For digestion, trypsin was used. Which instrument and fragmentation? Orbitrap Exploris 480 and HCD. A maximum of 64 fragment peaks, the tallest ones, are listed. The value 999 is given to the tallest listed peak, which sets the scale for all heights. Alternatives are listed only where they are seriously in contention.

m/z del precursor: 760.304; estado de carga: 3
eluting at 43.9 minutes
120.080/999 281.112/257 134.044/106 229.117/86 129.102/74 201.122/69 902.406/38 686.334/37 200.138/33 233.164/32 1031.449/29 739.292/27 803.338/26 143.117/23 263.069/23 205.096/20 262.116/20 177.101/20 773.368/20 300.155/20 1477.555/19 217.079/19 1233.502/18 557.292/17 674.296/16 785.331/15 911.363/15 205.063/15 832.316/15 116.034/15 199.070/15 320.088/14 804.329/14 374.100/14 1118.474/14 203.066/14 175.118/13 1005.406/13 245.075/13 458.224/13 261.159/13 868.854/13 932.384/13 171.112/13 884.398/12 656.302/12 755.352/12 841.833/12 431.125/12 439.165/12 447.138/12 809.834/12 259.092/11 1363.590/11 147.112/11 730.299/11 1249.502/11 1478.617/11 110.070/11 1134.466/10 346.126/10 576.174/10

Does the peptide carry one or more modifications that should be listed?
Yes. Reportable: oxidation on M14.

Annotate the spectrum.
{"120.080": "immonium F", "281.112": "y2", "134.044": "y1", "229.117": "b2", "201.122": "a2", "902.406": "b8", "686.334": "b6", "200.138": "internal-AK", "233.164": "internal-LF-CO", "1031.449": "b9", "739.292": "b13²⁺", "143.117": "internal-GL-CO", "263.069": "internal-DM[+15.9949]", "205.096": "internal-GF", "262.116": "internal-GFG", "177.101": "internal-GF-CO", "773.368": "b7", "300.155": "b3", "1477.555": "b13", "217.079": "internal-ES", "1233.502": "b11", "557.292": "b5", "205.063": "internal-M[+15.9949]G", "832.316": "b15-H2O²⁺", "116.034": "y1-H2O", "199.070": "internal-ES-H2O", "320.088": "internal-DM[+15.9949]G", "1118.474": "b10", "203.066": "internal-SD", "245.075": "internal-DE", "458.224": "internal-EAKE", "261.159": "internal-LF", "171.112": "internal-GL", "884.398": "b8-H2O", "755.352": "b7-H2O", "259.092": "internal-EE"}

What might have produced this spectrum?
VEAKEESEESDEDM[+15.9949]GFGLFD
Match confidence: 0.99